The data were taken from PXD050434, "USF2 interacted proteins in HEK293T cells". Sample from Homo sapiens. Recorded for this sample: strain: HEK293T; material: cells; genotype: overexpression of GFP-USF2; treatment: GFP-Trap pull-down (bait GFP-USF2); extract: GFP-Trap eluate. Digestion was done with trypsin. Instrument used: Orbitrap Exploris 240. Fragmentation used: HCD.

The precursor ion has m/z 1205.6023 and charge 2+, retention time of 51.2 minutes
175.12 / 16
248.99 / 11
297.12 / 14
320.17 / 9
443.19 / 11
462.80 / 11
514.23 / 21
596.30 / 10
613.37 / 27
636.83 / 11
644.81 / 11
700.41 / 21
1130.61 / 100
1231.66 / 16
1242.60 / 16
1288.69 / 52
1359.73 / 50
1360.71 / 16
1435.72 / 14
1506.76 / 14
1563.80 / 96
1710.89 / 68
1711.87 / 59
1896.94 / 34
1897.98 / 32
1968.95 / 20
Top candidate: GEQQAWFGFAGTPGYLSPEVLR (90%)
PTMs: none
Formula: C112H160N28O32
Theoretical neutral mass: 2409.1753 Da
Precursor error: +6.1 ppm
Explained intensity: 67%
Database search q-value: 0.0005
Residues the ladder does not order: G1-Q4, G8-F9, P13-S17, P18-L21
Ions assigned: 175.12 = y(1), 297.12 = b(3)-H2O, 443.19 = b(4), 514.23 = b(5), 613.37 = y(5), 1130.61 = y(10), 1231.66 = y(11), 1288.69 = y(12), 1359.73 = y(13), 1563.80 = y(15), 1710.89 = y(16), 1896.94 = y(17)